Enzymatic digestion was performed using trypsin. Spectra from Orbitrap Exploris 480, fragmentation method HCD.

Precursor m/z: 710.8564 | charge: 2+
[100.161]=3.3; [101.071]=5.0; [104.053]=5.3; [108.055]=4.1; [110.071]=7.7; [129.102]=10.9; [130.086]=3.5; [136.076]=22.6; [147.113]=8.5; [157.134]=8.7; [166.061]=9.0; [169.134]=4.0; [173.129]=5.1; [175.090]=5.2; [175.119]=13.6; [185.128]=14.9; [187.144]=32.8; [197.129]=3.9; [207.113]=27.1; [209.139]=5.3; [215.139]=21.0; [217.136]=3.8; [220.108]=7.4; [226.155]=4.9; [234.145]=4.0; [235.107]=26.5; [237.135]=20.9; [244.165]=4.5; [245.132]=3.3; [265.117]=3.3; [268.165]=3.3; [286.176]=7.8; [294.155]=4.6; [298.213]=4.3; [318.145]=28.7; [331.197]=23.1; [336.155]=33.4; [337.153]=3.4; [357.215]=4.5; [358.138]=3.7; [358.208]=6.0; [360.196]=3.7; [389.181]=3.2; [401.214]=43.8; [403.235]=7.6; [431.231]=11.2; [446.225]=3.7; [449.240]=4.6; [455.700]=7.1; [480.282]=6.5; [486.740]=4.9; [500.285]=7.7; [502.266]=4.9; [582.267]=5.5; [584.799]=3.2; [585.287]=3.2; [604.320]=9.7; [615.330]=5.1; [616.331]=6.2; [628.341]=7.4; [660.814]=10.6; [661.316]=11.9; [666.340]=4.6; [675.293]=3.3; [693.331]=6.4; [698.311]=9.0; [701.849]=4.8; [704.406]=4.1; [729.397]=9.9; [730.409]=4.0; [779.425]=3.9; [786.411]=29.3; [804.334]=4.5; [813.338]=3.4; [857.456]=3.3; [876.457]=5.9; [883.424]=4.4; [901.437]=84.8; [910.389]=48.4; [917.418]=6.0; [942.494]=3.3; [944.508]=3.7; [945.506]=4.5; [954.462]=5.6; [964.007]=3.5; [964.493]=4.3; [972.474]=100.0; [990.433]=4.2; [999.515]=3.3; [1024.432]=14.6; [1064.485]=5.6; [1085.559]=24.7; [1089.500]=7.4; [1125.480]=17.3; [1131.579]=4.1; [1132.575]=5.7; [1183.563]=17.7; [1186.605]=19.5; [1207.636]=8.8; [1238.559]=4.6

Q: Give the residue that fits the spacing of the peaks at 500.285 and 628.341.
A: A gap of 128.056 fits glutamine (Q), residue mass 128.059.

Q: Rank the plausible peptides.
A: AYTLAN(deam)GTQVPER
How sure: secure, 99%
Lower-ranked matches: n/a

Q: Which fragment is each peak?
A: 175.12 y1+, 401.21 y3+, 500.29 y4+, 628.34 y5+, 786.41 y7+, 901.44 y8+, 972.47 y9+, 486.74 y9++, 1085.56 y10+, 1186.61 y11+, 235.11 b2+, 336.16 b3+, 449.24 b4+, 883.42 y8-H2O+, 954.46 y9-H2O+, 584.80 y11-H2O++, 318.15 b3-H2O+, 431.23 b4-H2O+, 502.27 b5-H2O+, 675.29 b7-NH3+, 207.11 a2+, 701.85 prec-H2O++, 157.13 int. LA-CO, 169.13 int. VP-CO, 185.13 int. LA, 187.14 int. TL-CO, 197.13 int. VP, 215.14 int. TL, 265.12 int. YT, 268.17 int. TLA-H2O, 286.18 int. TLA, 101.07 immonium Q, 136.08 immonium Y